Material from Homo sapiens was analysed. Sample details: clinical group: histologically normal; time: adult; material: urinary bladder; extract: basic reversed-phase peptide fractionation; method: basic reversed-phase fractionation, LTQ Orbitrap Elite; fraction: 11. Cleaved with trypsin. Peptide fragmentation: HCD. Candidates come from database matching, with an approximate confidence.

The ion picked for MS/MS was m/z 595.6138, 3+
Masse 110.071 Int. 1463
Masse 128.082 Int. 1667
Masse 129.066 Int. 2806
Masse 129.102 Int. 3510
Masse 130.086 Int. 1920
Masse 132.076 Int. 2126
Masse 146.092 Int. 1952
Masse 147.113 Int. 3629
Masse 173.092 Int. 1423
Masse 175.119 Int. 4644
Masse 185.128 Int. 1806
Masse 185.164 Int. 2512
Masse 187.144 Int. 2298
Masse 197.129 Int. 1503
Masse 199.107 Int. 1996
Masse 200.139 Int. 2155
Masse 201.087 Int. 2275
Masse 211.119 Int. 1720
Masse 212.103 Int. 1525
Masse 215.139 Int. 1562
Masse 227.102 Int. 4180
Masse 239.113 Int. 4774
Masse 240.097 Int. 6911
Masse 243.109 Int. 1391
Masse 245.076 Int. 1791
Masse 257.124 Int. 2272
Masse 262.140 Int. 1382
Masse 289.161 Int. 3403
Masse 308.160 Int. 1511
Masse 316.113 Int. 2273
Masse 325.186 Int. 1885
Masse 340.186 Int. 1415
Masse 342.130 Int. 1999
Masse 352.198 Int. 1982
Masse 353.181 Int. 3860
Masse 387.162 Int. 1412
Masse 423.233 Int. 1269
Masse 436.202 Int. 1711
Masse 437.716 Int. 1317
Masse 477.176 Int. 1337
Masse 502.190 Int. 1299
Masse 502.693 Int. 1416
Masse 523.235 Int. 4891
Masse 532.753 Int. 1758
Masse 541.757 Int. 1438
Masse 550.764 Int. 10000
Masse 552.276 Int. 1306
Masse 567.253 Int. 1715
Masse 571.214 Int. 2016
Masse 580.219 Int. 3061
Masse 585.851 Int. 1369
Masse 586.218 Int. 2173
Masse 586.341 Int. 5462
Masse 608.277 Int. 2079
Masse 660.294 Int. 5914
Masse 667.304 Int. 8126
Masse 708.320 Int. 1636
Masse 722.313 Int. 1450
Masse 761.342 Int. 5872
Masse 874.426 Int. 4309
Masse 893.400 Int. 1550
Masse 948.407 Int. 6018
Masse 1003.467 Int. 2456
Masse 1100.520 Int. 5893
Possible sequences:
1) QQIAEDPELTHSSSN[+0.9840]K [99%]
Calculated monoisotopic mass: 1783.8224 Da | Precursor error: -1.6 ppm | Source protein: Ras-related protein Rab-23 (RAB23, Q9ULC3) | Position in protein: 175-190 | Protein's organism: Homo sapiens
What each peak is: [(147.113, "y1"), (262.140, "y2"), (436.202, "y4"), (523.235, "y5"), (660.294, "y6"), (761.342, "y7"), (874.426, "y8"), (437.716, "y8^2"), (1003.467, "y9"), (1100.520, "y10"), (550.764, "y10^2"), (608.277, "y11^2"), (708.320, "y13^2"), (257.124, "b2"), (129.102, "y1-H2O"), (130.086, "y1-NH3"), (541.757, "y10-H2O^2"), (239.113, "b2-H2O"), (240.097, "b2-NH3"), (352.198, "b3-H2O"), (353.181, "b3-NH3"), (423.233, "b4-H2O"), (552.276, "b5-H2O"), (667.304, "b6-H2O"), (893.400, "b8-H2O"), (173.092, "internal AE-CO"), (185.128, "internal IA"), (187.144, "internal LT-CO"), (197.129, "internal LT-H2O"), (199.107, "internal PE-CO"), (201.087, "internal AE"), (215.139, "internal LT"), (227.102, "internal PE"), (245.076, "internal ED"), (316.113, "internal AED"), (340.186, "internal PEL"), (342.130, "internal EDP"), (110.071, "H immonium")]